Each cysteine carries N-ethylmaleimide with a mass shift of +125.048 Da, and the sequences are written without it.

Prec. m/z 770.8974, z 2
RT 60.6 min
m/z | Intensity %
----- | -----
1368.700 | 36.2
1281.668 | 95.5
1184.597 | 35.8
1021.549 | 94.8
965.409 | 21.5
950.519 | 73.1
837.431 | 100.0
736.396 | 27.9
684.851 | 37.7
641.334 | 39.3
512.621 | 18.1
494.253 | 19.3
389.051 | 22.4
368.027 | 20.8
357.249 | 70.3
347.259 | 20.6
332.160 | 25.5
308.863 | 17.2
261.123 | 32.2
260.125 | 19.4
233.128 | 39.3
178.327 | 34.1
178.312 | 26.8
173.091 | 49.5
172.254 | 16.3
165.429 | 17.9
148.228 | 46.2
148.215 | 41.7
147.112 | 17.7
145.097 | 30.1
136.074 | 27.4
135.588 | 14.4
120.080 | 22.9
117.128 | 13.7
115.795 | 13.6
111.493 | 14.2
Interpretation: TASPYALTYTDPIK (0.99)
Elemental formula: C71H109N15O23
Precursor error: -1.2 ppm
Share of listed intensity explained: 68%
Precursor neutral mass: 1539.780 Da
Order not fixed by the main ion series: T1-A2, Y9-D11, P12-I13
Fragment assignments: {"y7": 837.431, "y11": 1281.668, "y9": 1021.549, "y8": 950.519, "y3": 357.249, "b2": 173.091, "int. PY-CO": 233.128, "y11^2+": 641.334, "y12^2+": 684.851, "y12": 1368.700, "y10": 1184.597, "int. PY": 261.123, "a2": 145.097, "y6": 736.396, "immonium Y": 136.074, "int. PYA": 332.160, "b3": 260.125, "y1": 147.112}

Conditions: Species listed for the study: Yarrowia lipolytica and Rhodotorula toruloides. Recorded for this sample: strain: IFO0880; material: cells; method: label-free data-dependent acquisition, Orbitrap Fusion Lumos. The proteins were cleaved with trypsin. Precursor fragmentation: HCD.